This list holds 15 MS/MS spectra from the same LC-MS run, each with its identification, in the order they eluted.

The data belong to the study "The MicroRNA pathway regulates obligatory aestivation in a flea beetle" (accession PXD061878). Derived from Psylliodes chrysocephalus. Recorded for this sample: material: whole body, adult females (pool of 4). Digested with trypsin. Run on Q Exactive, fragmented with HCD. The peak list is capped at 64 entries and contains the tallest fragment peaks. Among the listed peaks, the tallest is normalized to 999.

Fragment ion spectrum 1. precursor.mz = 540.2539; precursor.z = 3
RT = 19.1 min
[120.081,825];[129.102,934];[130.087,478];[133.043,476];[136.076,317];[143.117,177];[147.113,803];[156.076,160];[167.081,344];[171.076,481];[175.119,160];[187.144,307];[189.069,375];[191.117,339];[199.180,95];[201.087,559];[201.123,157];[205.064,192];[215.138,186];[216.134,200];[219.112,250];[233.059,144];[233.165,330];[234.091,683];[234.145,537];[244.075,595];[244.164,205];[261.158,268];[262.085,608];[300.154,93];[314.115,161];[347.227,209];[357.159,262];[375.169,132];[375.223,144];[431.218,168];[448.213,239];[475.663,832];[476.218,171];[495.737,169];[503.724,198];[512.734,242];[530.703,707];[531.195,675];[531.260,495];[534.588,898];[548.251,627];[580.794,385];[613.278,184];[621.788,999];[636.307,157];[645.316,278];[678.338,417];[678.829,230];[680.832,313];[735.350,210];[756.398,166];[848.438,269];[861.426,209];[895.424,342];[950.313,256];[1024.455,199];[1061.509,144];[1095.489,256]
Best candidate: C[Carbamidomethyl]TIFAEGC[Carbamidomethyl]HGHLSK selected as M+2
Probability: 90%
Close rivals: none
Matched intensity: 57%
Residues whose order the peaks leave open: C1-T2, G7-H11
Peak annotations: 621.788 (y11++); 129.102 (y1-H2O); 120.081 (imm F); 147.113 (y1); 234.091 (a2); 548.251 (y10++); 262.085 (b2); 244.075 (b2-H2O); 201.087 (internal AE); 234.145 (y2); 130.087 (y1-NH3); 133.043 (a1); 678.338 (y12++); 895.424 (y8); 191.117 (internal FA-CO); 233.165 (internal IF-CO); 187.144 (internal TI-CO); 261.158 (internal IF); 357.159 (b3-H2O); 1095.489 (y10); 219.112 (internal FA); 512.734 (y9++); 448.213 (y8++); 347.227 (y3); 216.134 (y2-H2O); 1024.455 (y9); 503.724 (y9-H2O++); 215.138 (internal TI); 613.278 (y11-NH3++); 201.123 (internal LS); 375.169 (b3)

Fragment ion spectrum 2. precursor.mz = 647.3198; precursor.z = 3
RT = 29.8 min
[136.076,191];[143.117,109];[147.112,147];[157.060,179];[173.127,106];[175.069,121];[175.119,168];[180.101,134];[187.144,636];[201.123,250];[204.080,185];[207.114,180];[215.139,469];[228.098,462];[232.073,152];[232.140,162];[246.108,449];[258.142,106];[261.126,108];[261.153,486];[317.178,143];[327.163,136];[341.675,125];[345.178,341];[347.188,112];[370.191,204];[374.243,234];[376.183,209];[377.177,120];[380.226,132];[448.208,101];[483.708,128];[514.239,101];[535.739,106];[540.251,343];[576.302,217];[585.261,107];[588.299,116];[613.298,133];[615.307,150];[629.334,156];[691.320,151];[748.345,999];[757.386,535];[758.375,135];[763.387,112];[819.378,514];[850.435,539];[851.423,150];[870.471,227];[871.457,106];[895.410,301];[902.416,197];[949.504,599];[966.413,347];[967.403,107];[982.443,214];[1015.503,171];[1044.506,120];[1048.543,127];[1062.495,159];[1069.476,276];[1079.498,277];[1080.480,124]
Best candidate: KQEVQSGLSSFGDSIDNK selected as M+1
Probability: 99%
Close rivals: none
Matched intensity: 32%
Residues whose order the peaks leave open: K1-G7, S14-I15
Peak annotations: 748.345 (y7); 757.386 (b7); 261.153 (y2); 345.178 (internal SGLS); 895.410 (y8); 1069.476 (y10); 870.471 (b8); 576.302 (y5); 982.443 (y9); 376.183 (y3); 370.191 (b7-H2O++); 691.320 (y6); 147.112 (y1); 341.675 (b6-H2O++); 258.142 (internal SGL); 448.208 (y8++)

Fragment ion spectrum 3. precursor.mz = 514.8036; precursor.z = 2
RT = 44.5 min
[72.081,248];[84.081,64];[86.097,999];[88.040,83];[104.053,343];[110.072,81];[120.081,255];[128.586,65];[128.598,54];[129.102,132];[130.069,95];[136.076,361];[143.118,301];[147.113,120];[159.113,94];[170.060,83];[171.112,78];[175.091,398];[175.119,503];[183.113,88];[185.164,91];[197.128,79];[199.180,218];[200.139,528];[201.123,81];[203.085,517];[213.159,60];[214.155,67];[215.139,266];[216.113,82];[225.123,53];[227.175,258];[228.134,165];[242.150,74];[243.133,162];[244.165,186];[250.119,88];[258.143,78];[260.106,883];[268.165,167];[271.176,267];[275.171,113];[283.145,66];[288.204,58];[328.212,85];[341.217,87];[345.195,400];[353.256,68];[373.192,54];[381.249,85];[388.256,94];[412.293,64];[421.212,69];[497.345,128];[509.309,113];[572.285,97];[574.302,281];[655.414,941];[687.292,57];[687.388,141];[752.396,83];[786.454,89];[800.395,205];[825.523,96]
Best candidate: MAGIPGLLQK selected as M+1
Probability: 99%
Close rivals: none
Matched intensity: 54%
Residues whose order the peaks leave open: M1-A2, P5-L7
Peak annotations: 86.097 (imm L/I); 655.414 (y6); 260.106 (b3); 203.085 (b2); 345.195 (a4); 175.091 (a2); 104.053 (imm M); 143.118 (internal GI-CO); 227.175 (internal LL); 199.180 (internal LL-CO); 268.165 (internal GIP); 129.102 (y1-H2O); 147.113 (y1); 275.171 (y2); 509.309 (internal PGLLQ); 825.523 (y8); 388.256 (y3); 328.212 (y6++); 381.249 (internal IPGL); 258.143 (y2-NH3); 171.112 (internal GI); 242.150 (internal LQ); 214.155 (internal LQ-CO); 84.081 (imm K-NH3); 373.192 (b4)

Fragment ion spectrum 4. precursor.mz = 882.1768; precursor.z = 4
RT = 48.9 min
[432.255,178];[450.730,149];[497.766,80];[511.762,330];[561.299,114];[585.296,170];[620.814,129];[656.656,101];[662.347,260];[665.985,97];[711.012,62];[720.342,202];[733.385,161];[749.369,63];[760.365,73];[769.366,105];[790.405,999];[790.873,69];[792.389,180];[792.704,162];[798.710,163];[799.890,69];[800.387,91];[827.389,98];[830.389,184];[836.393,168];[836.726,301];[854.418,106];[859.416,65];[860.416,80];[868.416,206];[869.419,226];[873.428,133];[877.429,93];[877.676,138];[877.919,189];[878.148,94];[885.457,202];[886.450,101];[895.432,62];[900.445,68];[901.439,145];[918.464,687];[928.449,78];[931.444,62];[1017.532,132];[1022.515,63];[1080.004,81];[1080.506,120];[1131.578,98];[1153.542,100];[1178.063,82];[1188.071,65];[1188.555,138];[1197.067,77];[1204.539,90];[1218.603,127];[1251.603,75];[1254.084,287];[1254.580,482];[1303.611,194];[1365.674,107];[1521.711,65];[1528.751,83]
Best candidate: NVDGRPFVHFAGEATHPYYFSNVQGATESGLR selected as M+2
Probability: 99%
Close rivals: none
Matched intensity: 80%
Residues whose order the peaks leave open: N1-V8, G12-A14, P17-Y18, S29-R32
Peak annotations: 790.405 (y8); 918.464 (y9); 1254.580 (b22++ M+1); 511.762 (b9++); 836.726 (b22+++ M+1); 1254.084 (b22++); 662.347 (y6); 869.419 (b23+++); 868.416 (b16++); 885.457 (b8); 720.342 (b19+++); 1303.611 (b23++); 877.919 (precursor-NH3++++ M+2); 432.255 (y4); 585.296 (b10++); 836.393 (b22+++); 733.385 (y7); 450.730 (y9-H2O++); 901.439 (y9-NH3); 877.676 (precursor-NH3++++ M+1); 1188.555 (b21-NH3++); 1017.532 (y10); 620.814 (b11++); 1218.603 (y12); 1080.506 (b19++ M+1); 561.299 (y5); 1365.674 (y13); 769.366 (b20+++); 1153.542 (b20++); 1131.578 (y11); 665.985 (b18+++); 877.429 (precursor-NH3++++); 800.387 (b15++ M+1); 1528.751 (y14); 1178.063 (y22++); 1080.004 (b19++); 1197.067 (b21++); 1251.603 (y23++); 799.890 (b15++); 790.873 (b15-H2O++); 900.445 (y9-H2O); 1188.071 (b21-H2O++); 859.416 (b16-H2O++); 1022.515 (b9); 749.369 (b14++)

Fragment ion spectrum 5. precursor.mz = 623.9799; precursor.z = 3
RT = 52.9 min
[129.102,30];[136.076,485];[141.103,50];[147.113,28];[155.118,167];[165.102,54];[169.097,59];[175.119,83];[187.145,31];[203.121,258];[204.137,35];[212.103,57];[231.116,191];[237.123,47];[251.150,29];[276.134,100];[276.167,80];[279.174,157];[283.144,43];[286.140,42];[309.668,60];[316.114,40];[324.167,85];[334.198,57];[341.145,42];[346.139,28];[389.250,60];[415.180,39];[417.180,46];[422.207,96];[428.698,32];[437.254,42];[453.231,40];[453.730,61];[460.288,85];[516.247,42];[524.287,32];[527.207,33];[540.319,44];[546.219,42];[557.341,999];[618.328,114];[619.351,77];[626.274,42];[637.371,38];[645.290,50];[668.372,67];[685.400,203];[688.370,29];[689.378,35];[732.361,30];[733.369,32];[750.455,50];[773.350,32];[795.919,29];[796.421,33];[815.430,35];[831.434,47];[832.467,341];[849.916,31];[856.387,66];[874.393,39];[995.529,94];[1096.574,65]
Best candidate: VMVDAEQTYFQPAITR selected as M+1
Probability: 99%
Close rivals: none
Matched intensity: 69%
Residues whose order the peaks leave open: V1-M2, V3-A5
Peak annotations: 557.341 (y5); 136.076 (imm Y); 832.467 (y7); 203.121 (a2); 685.400 (y6); 231.116 (b2); 279.174 (y5++); 276.134 (internal FQ); 995.529 (y8); 460.288 (y4); 175.119 (y1); 276.167 (y2); 668.372 (y6-NH3); 856.387 (b8-H2O); 1096.574 (y9); 389.250 (y3); 169.097 (internal PA); 334.198 (y6-H2O++); 645.290 (b6); 141.103 (internal PA-CO); 417.180 (internal MVDA); 540.319 (y5-NH3); 516.247 (b5); 286.140 (internal VDA); 316.114 (internal DAE); 415.180 (internal VDAE); 874.393 (b8); 773.350 (b7)

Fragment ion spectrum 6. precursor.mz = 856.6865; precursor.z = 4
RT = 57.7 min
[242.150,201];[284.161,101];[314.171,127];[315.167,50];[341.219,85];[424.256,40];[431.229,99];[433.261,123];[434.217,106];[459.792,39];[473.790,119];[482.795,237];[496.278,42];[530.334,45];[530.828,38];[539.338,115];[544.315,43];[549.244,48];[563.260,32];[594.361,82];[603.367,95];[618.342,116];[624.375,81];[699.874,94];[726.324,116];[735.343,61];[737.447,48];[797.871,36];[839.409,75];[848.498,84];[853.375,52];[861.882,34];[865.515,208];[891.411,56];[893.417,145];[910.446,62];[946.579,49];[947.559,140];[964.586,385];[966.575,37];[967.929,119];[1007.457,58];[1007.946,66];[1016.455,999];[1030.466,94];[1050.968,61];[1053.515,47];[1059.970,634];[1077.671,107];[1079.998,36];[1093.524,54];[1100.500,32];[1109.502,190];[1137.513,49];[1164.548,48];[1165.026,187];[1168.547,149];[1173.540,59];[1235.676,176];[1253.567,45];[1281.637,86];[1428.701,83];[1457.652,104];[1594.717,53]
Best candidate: QIVKPDIAVIQVSPPDQHGFC[Carbamidomethyl]SLGTSVDC[Carbamidomethyl]VR selected as M+1
Probability: 99%
Close rivals: none
Matched intensity: 75%
Residues whose order the peaks leave open: Q1-I2, K4-A8, P15-D16, G19-F20, S22-L23, G24-T25, S26-V27, C29-R31
Peak annotations: 1016.455 (y18++); 1059.970 (y19++); 964.586 (b9); 482.795 (b9++); 865.515 (b8); 242.150 (b2); 1109.502 (y20++); 1165.026 (y21-NH3++); 893.417 (y8); 947.559 (b9-NH3); 433.261 (b8++); 967.929 (y17++); 473.790 (b9-H2O++); 539.338 (b10++); 1077.671 (b10); 434.217 (y3); 1457.652 (y13); 284.161 (internal VSP); 603.367 (b11++); 341.219 (b3); 848.498 (b8-NH3); 594.361 (b11-H2O++); 1007.946 (y18-NH3++); 1050.968 (y19-H2O++); 735.343 (y6); 1173.540 (y21++); 1007.457 (y18-H2O++); 1093.524 (y10); 1594.717 (y14); 853.375 (y15-NH3++); 315.167 (internal QVS); 946.579 (b9-H2O); 549.244 (y4); 530.334 (b10-H2O++); 1253.567 (y11); 496.278 (internal PDIAV); 424.256 (b8-H2O++); 530.828 (b10-NH3++); 861.882 (y15++); 1100.500 (y20-H2O++)

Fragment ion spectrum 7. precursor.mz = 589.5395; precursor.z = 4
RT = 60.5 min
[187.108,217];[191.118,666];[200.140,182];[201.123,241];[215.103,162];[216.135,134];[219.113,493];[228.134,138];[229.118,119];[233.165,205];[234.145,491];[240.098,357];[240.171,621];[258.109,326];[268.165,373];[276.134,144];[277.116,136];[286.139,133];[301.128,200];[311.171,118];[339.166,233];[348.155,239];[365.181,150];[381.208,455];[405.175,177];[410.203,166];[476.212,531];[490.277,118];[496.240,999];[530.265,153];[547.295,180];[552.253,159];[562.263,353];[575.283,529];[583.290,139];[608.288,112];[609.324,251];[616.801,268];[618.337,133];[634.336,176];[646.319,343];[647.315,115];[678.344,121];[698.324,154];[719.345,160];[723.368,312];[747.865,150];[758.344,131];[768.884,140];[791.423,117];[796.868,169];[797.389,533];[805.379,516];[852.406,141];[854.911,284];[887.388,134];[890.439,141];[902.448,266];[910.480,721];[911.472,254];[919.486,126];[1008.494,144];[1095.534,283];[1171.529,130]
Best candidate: AFEQVAVDVYHSGVENIDFSK selected as M+1
Probability: 99%
Close rivals: none
Matched intensity: 59%
Residues whose order the peaks leave open: A1-F2, G13-V14, D18-F19, S20-K21
Peak annotations: 496.240 (y4); 191.118 (a2); 476.212 (b4); 575.283 (b5); 805.379 (y14++); 219.113 (b2); 234.145 (y2); 240.098 (internal EQ-H2O); 646.319 (b6); 258.109 (internal EQ); 723.368 (y6); 854.911 (y15++); 1095.534 (y10); 616.801 (y11++); 609.324 (y5); 201.123 (internal VE-CO); 348.155 (b3); 187.108 (internal VD-CO); 301.128 (internal YH); 200.140 (internal QV-CO); 405.175 (internal FEQ); 796.868 (y14-NH3++); 215.103 (internal VD); 698.324 (y12++); 747.865 (y13++); 1008.494 (y9); 852.406 (y7); 890.439 (y16++); 228.134 (internal QV); 277.116 (internal FE); 216.135 (y2-H2O); 286.139 (internal AVD); 229.118 (internal VE); 608.288 (y11-NH3++)

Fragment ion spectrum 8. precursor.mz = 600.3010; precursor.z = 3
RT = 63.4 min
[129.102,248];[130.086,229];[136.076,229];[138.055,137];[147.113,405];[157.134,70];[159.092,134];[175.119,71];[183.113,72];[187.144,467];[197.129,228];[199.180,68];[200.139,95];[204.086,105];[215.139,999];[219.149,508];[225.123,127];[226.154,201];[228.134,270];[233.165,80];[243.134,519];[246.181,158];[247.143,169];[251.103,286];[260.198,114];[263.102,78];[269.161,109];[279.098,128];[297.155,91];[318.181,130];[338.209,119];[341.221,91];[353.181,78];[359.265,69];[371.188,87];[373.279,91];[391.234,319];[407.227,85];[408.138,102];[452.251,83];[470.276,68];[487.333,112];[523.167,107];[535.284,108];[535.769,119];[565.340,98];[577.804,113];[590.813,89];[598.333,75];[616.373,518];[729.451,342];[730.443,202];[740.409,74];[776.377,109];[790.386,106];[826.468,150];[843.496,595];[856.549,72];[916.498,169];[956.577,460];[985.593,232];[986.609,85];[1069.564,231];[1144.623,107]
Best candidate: VFDYEDLWNPKPFK selected as M+1
Probability: 85%
Close rivals: none
Matched intensity: 29%
Residues whose order the peaks leave open: V1-F2, D3-E5, D6-L7, W8-N9, P10-K11, P12-F13
Peak annotations: 616.373 (y5); 219.149 (a2); 147.113 (y1); 391.234 (y3); 129.102 (y1-H2O); 136.076 (imm Y); 130.086 (y1-NH3); 247.143 (b2); 916.498 (y7); 159.092 (imm W); 776.377 (y12++); 1144.623 (y9); 523.167 (internal DYED); 408.138 (internal DYE); 470.276 (internal PKPF)

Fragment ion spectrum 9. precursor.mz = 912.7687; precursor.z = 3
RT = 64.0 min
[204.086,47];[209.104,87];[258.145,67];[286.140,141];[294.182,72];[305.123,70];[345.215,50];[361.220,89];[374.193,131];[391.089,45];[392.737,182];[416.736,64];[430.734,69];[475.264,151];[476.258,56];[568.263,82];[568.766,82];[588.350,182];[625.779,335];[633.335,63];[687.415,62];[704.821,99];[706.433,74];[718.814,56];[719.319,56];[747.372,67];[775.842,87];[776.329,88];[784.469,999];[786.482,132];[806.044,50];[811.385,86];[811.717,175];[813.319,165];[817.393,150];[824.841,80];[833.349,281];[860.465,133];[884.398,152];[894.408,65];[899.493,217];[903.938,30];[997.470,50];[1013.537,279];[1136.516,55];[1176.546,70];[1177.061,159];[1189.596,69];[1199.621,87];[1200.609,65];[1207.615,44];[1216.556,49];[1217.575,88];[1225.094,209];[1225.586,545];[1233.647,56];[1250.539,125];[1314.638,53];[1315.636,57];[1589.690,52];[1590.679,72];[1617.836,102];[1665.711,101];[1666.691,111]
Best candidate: DGLPPVTTHNIC[Carbamidomethyl]DDWNDPVLNSVR selected as M+2
Probability: 85%
Close rivals: DGLPPVTTHN[Deamidated]IC[Carbamidomethyl]DDWNDPVLNSVR selected as M+1 (prob. 15%)
The extra dalton could be deamidation or an isotope peak.
Matched intensity: 47%
Residues whose order the peaks leave open: D1-L3, P5-I11, C12-D13, S22-R24
Peak annotations for the leading candidate: 784.469 (y7); 1225.586 (y21++ M+1); 1013.537 (y9); 899.493 (y8); 1225.094 (y21++); 588.350 (y5); 392.737 (y7++); 475.264 (y4); 286.140 (b3); 361.220 (y3); 1199.621 (y10); 294.182 (internal PPV); 1176.546 (y20++); 258.145 (a3); 633.335 (internal PPVTTH); 687.415 (y6); 1315.636 (y11 M+1); 1314.638 (y11); 1589.690 (y13); 1216.556 (y21-NH3++); 391.089 (internal C[Carbamidomethyl]DD)

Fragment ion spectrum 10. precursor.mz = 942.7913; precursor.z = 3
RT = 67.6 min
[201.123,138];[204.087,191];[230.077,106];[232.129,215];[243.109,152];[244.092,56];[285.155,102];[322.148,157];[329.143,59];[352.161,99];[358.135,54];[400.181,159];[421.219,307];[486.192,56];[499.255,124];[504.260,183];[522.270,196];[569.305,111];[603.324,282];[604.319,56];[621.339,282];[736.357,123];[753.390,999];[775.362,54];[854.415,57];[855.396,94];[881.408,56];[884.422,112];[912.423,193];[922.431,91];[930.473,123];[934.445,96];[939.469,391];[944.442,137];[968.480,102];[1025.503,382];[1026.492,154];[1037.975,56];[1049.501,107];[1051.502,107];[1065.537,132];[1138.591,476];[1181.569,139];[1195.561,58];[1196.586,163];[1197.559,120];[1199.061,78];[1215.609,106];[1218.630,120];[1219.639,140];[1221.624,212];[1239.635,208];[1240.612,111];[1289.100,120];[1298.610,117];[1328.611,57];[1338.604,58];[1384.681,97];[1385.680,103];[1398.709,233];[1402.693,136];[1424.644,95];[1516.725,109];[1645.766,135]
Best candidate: GINDVEFHLITYGGENQWPSHVTVN
Probability: 99%
Close rivals: none
Precursor mass error: +3.9 ppm
Matched intensity: 71%
Residues whose order the peaks leave open: G1-I2, E6-F7, N16-Q17, P19-S20, H21-T23, V24-N25
Peak annotations: 753.390 (y7); 1138.591 (b10); 939.469 (y8); 1025.503 (b9); 421.219 (internal PSHV); 621.339 (internal PSHVTV); 232.129 (y2); 1221.624 (b11-H2O); 1239.635 (b11); 522.270 (internal PSHVT); 912.423 (b8); 504.260 (b9-H2O++); 400.181 (b4); 322.148 (internal PSH); 1026.492 (y18++); 243.109 (internal NQ); 1181.569 (y10); 201.123 (internal VT); 944.442 (b17++); 1402.693 (b12); 1645.766 (b15); 499.255 (b5); 736.357 (y7-NH3); 1289.100 (b23-H2O++); 884.422 (a8); 569.305 (y5); 1516.725 (b14); 1049.501 (y9-H2O); 230.077 (internal ND); 1385.680 (b12-NH3); 285.155 (b3); 1384.681 (b12-H2O); 1424.644 (y13); 922.431 (y8-NH3); 329.143 (internal NDV); 1328.611 (y23++); 244.092 (internal EN); 358.135 (internal GGEN); 775.362 (b7)

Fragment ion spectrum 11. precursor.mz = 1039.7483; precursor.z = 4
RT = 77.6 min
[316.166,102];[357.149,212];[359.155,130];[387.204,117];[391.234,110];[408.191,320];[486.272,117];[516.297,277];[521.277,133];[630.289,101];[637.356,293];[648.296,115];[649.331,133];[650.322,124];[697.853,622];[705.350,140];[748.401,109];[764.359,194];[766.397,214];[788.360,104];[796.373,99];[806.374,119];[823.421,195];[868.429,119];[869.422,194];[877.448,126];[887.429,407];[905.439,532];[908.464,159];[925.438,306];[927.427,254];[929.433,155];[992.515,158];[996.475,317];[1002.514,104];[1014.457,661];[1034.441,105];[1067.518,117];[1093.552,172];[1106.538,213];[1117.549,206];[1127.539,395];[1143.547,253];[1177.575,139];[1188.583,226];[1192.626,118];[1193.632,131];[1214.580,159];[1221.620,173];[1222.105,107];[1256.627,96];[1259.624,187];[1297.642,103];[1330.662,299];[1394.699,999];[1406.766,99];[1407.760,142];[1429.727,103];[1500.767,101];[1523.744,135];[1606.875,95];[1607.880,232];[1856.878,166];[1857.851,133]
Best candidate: MTSASGITGVPPLTIDEGPGEAGTYTQEPGLLSYNEIC[Carbamidomethyl]TK selected as M+1
Probability: 85%
Close rivals: none
Matched intensity: 47%
Residues whose order the peaks leave open: M1-I7, T8-G9, P11-G18, P19-Q27, G30-L31, C38-K40
Peak annotations: 1394.699 (y12); 1014.457 (y8); 697.853 (y12++); 905.439 (b10); 887.429 (b10-H2O); 1127.539 (y9); 408.191 (y3); 637.356 (internal PPLTID); 927.427 (y7); 764.359 (y6); 1214.580 (y22++); 1523.744 (y13); 649.331 (y11++); 521.277 (y4); 359.155 (internal TQE); 877.448 (a10); 650.322 (y5); 806.374 (b9); 648.296 (b7); 788.360 (b9-H2O); 1297.642 (y11); 630.289 (b7-H2O)

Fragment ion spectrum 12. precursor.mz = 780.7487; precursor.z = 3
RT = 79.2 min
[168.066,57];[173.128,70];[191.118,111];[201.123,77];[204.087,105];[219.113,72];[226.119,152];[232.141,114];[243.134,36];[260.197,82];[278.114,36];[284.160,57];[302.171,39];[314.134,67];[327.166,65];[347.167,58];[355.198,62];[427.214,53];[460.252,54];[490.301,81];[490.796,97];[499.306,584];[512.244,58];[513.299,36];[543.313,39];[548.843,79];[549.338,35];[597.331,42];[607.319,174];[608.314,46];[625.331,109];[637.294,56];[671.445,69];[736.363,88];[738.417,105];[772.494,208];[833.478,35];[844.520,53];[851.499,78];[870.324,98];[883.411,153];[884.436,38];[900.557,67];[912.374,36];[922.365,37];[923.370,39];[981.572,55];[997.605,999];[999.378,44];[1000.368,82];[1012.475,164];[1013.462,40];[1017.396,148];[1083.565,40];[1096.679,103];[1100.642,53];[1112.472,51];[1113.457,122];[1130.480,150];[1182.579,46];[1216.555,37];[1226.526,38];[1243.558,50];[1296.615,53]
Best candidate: AFYNSDGDFLIVPQTGQLLIK selected as M+1
Probability: 99%
Close rivals: none
Matched intensity: 61%
Residues whose order the peaks leave open: A1-F2, Y3-D8, G16-L19, I20-K21
Peak annotations: 997.605 (y9); 499.306 (y9++); 772.494 (y7); 226.119 (internal PQ); 1130.480 (b10); 1017.396 (b9); 1113.457 (b10-NH3); 191.118 (a2); 625.331 (internal PQTGQL); 1096.679 (y10); 870.324 (b8); 490.796 (y9-NH3++); 260.197 (y2); 1000.368 (b9-NH3); 490.301 (y9-H2O++); 548.843 (y10++); 219.113 (b2); 671.445 (y6); 900.557 (y8); 327.166 (internal PQT); 512.244 (internal PQTGQ); 1112.472 (b10-H2O); 1243.558 (b11); 999.378 (b9-H2O); 1226.526 (b11-NH3); 278.114 (internal YN)

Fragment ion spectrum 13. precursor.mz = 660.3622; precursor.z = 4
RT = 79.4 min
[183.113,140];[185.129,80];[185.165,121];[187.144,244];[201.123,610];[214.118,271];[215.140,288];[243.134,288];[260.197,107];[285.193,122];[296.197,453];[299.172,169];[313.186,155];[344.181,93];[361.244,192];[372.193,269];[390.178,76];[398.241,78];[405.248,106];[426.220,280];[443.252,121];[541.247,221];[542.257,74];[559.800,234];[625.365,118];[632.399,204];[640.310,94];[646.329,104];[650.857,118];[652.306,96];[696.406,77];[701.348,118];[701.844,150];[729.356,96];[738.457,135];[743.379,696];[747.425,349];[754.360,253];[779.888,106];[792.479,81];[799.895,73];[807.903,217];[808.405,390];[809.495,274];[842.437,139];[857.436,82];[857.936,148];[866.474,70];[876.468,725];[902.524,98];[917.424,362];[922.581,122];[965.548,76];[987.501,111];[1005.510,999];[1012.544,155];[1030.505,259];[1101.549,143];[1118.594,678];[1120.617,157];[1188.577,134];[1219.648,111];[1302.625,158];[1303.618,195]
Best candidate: IGQVGLGIALVGGVVN[Deamidated]SALYNVDGGHR selected as M+2
Probability: 90%
Close rivals: none
Matched intensity: 31%
Residues whose order the peaks leave open: I1-Q3, G5-G7, G13-V14, G24-R27
Peak annotations: 808.405 (y16++); 917.424 (y8); 426.220 (y4); 809.495 (b9); 214.118 (internal VGG); 1030.505 (y9); 754.360 (y7); 541.247 (y5); 1303.618 (y12); 299.172 (b3); 313.186 (internal VGGV); 701.844 (y13++); 857.936 (y17++); 1101.549 (y10); 738.457 (b8); 1188.577 (y11); 922.581 (b10); 625.365 (b7); 779.888 (y15++); 652.306 (y12++); 640.310 (y6); 398.241 (b4); 799.895 (y16-NH3++)

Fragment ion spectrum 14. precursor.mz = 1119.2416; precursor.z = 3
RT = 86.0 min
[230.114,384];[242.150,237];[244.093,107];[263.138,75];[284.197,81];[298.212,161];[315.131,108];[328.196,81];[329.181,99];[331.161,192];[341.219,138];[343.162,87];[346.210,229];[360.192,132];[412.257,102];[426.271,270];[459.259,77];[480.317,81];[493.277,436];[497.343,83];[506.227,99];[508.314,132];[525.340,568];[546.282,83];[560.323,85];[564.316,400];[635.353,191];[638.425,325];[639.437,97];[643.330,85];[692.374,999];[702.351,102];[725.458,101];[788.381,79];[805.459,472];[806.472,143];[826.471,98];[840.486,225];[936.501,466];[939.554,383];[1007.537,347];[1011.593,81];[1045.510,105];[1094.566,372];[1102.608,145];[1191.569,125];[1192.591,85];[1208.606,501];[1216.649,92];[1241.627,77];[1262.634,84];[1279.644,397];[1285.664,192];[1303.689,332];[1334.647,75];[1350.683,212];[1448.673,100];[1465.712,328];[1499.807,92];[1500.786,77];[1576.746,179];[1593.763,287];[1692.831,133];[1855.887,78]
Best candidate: AILQVLSDVYNSPVYVQDAANSAMLGAAFQAK selected as M+1
Probability: 99%
Close rivals: none
Matched intensity: 85%
Residues whose order the peaks leave open: A1-L3, P13-V14, Q30-K32
Peak annotations: 692.374 (y7); 525.340 (b5); 1208.606 (y12); 805.459 (y8); 936.501 (y9); 493.277 (y4); 564.316 (y5); 1279.644 (y13); 939.554 (b9); 1094.566 (y11); 1007.537 (y10); 1303.689 (b12); 1465.712 (y15); 638.425 (b6); 1593.763 (y16); 426.271 (b4); 242.150 (internal LQ); 346.210 (y3); 840.486 (b8); 1350.683 (y14); 1285.664 (b12-H2O); 635.353 (y6); 1576.746 (y16-NH3); 298.212 (b3); 1102.608 (b10); 341.219 (internal LQV); 1692.831 (y17); 360.192 (internal PVY); 508.314 (b5-NH3); 1191.569 (y12-NH3); 315.131 (internal QDA); 244.093 (internal QD); 702.351 (internal PVYVQD); 725.458 (b7); 1448.673 (y15-NH3); 506.227 (internal YVQD); 329.181 (y3-NH3); 1216.649 (b11); 1499.807 (b14); 343.162 (internal VQD); 1262.634 (y13-NH3); 497.343 (a5); 328.196 (y3-H2O); 788.381 (y16-H2O++); 1855.887 (y18); 459.259 (internal PVYV); 263.138 (internal VY)

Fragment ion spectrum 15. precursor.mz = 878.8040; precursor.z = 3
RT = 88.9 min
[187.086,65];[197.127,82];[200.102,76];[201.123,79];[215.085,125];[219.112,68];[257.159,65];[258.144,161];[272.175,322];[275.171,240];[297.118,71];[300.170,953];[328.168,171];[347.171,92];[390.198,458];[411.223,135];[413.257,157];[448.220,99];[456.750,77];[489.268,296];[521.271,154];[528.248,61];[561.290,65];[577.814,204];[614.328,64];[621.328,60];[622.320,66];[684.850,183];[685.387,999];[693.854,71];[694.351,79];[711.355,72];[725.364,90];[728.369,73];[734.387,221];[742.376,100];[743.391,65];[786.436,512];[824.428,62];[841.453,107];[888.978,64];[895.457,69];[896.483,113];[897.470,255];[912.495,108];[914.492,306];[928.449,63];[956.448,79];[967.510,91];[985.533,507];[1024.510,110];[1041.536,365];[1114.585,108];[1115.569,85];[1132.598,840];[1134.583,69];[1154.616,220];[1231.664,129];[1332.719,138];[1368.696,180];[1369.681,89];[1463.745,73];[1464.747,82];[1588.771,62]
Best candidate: IWISNGGLAEIM[Oxidation]TVFAQTPVVDQK selected as M+1
Probability: 90%
Close rivals: none
Matched intensity: 77%
Residues whose order the peaks leave open: I1-W2, S4-N5, P19-V20, Q23-K24
Peak annotations: 685.387 (y6); 300.170 (b2); 1132.598 (y10); 786.436 (y7); 985.533 (y9); 390.198 (y3); 1041.536 (b10); 272.175 (a2); 914.492 (y8); 489.268 (y4); 897.470 (y8-NH3); 275.171 (y2); 1154.616 (b11); 258.144 (y2-NH3); 413.257 (b3); 1332.719 (y12); 411.223 (internal PVVD); 1231.664 (y11); 896.483 (y8-H2O); 1024.510 (b10-NH3); 1114.585 (y10-H2O); 912.495 (b9); 841.453 (b8); 448.220 (internal FAQT); 347.171 (internal FAQ); 967.510 (y9-H2O); 1115.569 (y10-NH3); 197.127 (internal PV); 201.123 (internal IS); 200.102 (internal AQ); 728.369 (b7); 711.355 (b7-NH3); 895.457 (b9-NH3); 219.112 (internal FA); 187.086 (y3-NH3++); 257.159 (y2-H2O); 614.328 (b5); 824.428 (b8-NH3)